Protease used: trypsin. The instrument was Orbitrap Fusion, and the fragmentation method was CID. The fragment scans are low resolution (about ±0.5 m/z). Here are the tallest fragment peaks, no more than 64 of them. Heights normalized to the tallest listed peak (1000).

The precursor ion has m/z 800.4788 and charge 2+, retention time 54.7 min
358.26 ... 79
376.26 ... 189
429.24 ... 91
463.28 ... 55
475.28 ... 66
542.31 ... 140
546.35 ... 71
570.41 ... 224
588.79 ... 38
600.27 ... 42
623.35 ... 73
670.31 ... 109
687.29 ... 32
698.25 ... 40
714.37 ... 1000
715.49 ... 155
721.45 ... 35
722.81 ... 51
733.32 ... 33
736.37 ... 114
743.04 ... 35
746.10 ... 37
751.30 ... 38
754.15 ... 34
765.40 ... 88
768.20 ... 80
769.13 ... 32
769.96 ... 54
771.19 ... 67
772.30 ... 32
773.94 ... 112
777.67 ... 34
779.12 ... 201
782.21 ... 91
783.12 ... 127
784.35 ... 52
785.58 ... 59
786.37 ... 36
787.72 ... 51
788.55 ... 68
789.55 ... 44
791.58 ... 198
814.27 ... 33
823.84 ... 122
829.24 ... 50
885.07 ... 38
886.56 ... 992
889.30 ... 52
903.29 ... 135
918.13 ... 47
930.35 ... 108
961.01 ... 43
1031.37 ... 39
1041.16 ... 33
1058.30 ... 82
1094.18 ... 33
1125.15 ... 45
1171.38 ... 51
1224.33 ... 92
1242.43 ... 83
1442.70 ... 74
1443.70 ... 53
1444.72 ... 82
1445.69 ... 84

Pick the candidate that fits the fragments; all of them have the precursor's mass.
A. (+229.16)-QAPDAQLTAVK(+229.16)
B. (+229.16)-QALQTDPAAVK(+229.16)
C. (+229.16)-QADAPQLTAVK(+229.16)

B fits best. Matched b and y ions: 9 for A, 17 for B and 9 for C.

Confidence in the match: very strong, 99%
Fragment assignments: 376.26: y1 +K(+229.16); 475.28: y2 +V; 546.35: y3 +A; 714.37: y5 +PA; 930.35: y7 +TD; 1058.30: y8 +Q; 1242.43: y10 +AL; 429.24: b2 +(+229.16)-QA; 542.31: b3 +L; 670.31: b4 +Q; 771.19: b5 +T; 886.56: b6 +D; 600.27: y4-NH3; 791.58: prec-H2O 2+; 715.49: y5 isotope; 772.30: b5 isotope